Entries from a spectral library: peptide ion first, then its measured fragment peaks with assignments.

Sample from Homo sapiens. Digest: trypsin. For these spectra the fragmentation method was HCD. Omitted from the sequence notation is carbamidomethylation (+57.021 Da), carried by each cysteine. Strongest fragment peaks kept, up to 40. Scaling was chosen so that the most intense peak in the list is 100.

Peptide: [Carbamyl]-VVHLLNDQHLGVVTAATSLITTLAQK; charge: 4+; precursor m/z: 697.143
[120.081,11];
[129.102,12] (y1-H2O);
[200.103,13] (int AQ);
[212.102,11];
[214.118,11];
[258.144,12] (y2-NH3);
[275.170,12] (y2);
[298.177,11];
[346.207,25] (y3);
[379.206,25] (b3);
[459.291,18] (y4);
[492.292,18] (b4);
[517.616,14];
[550.289,12] (b9(2+));
[560.339,31] (y5);
[598.396,23];
[606.826,11] (b10(2+));
[615.405,16];
[616.405,71];
[621.997,11];
[627.671,13];
[635.336,21] (b11(2+));
[661.385,100] (y6);
[684.869,46] (b12(2+));
[733.362,11];
[734.406,37] (b13(2+));
[774.468,85] (y7);
[775.922,53] (b14-H2O(2+));
[776.422,57] (b22(3+));
[784.929,28] (b14(2+));
[811.442,39] (b15-H2O(2+));
[820.441,23] (b15(2+));
[820.946,27] (b15(2+)+i);
[834.439,14] (b7);
[855.965,27] (b16(2+));
[887.556,22] (y8);
[897.482,16] (b17-H2O(2+));
[931.995,25];
[941.000,12] (b18-H2O(2+));
[974.584,18] (y9)
Confidence: 0.99

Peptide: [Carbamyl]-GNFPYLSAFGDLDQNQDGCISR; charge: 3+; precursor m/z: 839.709
[120.081,44] (immonium F);
[136.076,33] (immonium Y);
[172.072,73];
[175.119,20] (y1);
[215.078,100] (b2);
[229.119,15] (int DL);
[233.128,50] (int PY-CO);
[234.124,12];
[238.119,12];
[261.123,63] (int PY);
[262.151,43] (y2);
[274.119,14];
[317.124,15];
[320.124,13] (int FGD);
[334.151,52] (a3);
[362.146,49] (b3);
[374.208,30] (int PYL);
[401.183,12];
[408.141,13];
[432.201,22];
[545.286,12];
[592.287,64] (y5);
[707.316,35] (y6);
[775.341,13];
[835.375,22] (y7);
[888.430,23];
[932.394,14] (y8-NH3);
[949.414,32] (y8);
[1001.508,12];
[1060.449,19] (y9-NH3);
[1077.472,29] (y9);
[1116.538,18];
[1188.555,12];
[1192.508,26] (y10);
[1305.592,14] (y11);
[1477.638,28] (y13);
[1478.631,29] (y13+i);
[1624.687,19] (y14);
[1625.719,16];
[1783.773,16]
Confidence: 0.99